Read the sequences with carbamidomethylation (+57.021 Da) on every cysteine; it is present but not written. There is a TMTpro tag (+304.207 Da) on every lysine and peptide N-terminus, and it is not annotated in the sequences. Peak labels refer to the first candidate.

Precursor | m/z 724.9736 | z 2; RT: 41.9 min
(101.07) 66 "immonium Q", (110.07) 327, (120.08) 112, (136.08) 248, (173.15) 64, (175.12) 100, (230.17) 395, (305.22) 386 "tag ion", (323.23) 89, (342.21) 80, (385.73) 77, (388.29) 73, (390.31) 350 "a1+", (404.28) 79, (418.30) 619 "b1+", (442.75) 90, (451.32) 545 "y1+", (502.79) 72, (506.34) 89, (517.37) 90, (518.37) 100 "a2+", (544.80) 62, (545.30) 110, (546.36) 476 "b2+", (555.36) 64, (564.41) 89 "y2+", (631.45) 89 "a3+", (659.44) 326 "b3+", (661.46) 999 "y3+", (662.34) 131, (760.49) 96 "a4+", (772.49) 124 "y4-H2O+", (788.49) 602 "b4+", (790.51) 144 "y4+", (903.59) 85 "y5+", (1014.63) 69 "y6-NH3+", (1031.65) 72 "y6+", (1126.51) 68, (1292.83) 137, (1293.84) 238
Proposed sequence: IQLEPLK
Probability: 98%
Monoisotopic mass: 1447.9259 Da
Matched intensity: 65%
Bond coverage: 6 of 6
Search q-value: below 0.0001
Observed mass: 1447.933 Da
Stretches of unproven order: none

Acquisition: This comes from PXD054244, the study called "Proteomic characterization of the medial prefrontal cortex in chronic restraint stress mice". The biological source of the sample is Mus musculus. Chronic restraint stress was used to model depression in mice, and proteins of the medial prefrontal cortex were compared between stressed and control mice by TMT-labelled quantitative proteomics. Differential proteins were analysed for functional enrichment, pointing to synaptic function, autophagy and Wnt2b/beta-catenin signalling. Proteins were proteolysed with trypsin. Spectrometer: Orbitrap Fusion Lumos.